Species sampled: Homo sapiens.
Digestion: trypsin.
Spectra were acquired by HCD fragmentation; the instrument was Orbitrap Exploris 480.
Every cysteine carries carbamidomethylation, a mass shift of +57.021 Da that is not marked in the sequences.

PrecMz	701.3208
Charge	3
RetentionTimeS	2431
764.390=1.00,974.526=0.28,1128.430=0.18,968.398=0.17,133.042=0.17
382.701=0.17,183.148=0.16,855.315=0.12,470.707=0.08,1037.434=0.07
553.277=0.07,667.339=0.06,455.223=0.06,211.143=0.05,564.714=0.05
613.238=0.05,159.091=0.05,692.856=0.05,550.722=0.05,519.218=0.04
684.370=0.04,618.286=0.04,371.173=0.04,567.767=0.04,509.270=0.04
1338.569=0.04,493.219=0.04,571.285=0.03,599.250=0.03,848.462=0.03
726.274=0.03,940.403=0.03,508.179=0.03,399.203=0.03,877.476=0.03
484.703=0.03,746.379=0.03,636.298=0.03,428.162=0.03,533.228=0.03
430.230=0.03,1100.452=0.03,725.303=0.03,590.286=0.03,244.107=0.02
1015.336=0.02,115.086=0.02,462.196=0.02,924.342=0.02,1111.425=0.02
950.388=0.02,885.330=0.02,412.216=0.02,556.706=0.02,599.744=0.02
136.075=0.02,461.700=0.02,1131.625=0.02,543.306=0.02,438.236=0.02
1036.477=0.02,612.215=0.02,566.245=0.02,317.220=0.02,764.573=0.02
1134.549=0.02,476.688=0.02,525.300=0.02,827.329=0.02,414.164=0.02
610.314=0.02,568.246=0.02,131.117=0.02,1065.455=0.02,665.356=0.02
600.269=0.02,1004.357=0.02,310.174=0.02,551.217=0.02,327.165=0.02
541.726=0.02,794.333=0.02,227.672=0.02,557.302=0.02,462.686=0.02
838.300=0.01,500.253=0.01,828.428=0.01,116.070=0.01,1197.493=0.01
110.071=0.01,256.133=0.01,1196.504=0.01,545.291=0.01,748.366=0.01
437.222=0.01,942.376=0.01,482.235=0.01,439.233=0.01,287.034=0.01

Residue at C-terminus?
K (lysine).

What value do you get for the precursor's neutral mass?
M = (m/z − 1.00728) × 3 = 2100.941 Da.

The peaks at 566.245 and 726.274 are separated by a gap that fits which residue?
Between the peaks lies a gap of 160.029, matching cysteine (C) with carbamidomethylation, for which the residue mass is 160.031.

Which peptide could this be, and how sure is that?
{"GWGHQCELCPLPGTAQYK": "99%"}

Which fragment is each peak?
764.390 = y7; 974.526 = y9; 1128.430 = b9; 968.398 = b8; 133.042 = immonium C(cam); 382.701 = y7++; 183.148 = int PL-CO; 855.315 = b7; 667.339 = y6; 455.223 = int PGTAQ; 211.143 = int PL; 564.714 = b9++; 613.238 = b10++; 159.091 = immonium W; 618.286 = int PGTAQY; 371.173 = int LCP; 509.270 = y4; 1338.569 = b11; 726.274 = b6; 940.403 = a8; 877.476 = y8; 484.703 = b8++; 746.379 = y7-H2O; 428.162 = b7++; 430.230 = y8-H2O++; 244.107 = b2; 950.388 = b8-H2O; 136.075 = immonium Y; 438.236 = y3; 566.245 = b5; 1134.549 = y10; 610.314 = y5; 310.174 = y2; 327.165 = int PGTA; 838.300 = b7-NH3; 110.071 = immonium H

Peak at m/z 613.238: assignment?
The peak at m/z 613.238 belongs to b10++, i.e. the first 10 residues (GWGHQCELCP), charge 2+.

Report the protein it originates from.
Fibrillin-2 (FBN2, P35556), residues 2417 to 2434.

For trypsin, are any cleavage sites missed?
None were missed.